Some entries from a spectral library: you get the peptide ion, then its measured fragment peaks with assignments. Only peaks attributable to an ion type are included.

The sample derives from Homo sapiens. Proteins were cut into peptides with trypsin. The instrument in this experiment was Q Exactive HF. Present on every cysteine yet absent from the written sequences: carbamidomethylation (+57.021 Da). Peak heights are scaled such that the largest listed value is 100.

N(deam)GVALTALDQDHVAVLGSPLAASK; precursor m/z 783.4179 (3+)
129.102(100) (y1-H2O)
272.122(93) (b3)
925.546(66) (y10-NH3)
1013.613(60) (y11)
147.112(56) (y1)
244.129(49) (a3)
343.161(48) (b4)
234.144(45) (y2)
315.166(42) (a4)
110.071(41) (immonium H)
843.494(40) (y9)
896.984(39) (y18++ isotope)
130.086(36) (y1-NH3)
730.413(35) (y8)
586.358(34) (y6)
376.217(33) (y4)
305.182(31) (y3)
947.003(28) (y19++)
896.478(25) (y18++)
228.133(22) (int. GVA)
673.380(21) (y7)
942.565(21) (y10)
173.055(20) (b2)
Estimated probability: 95%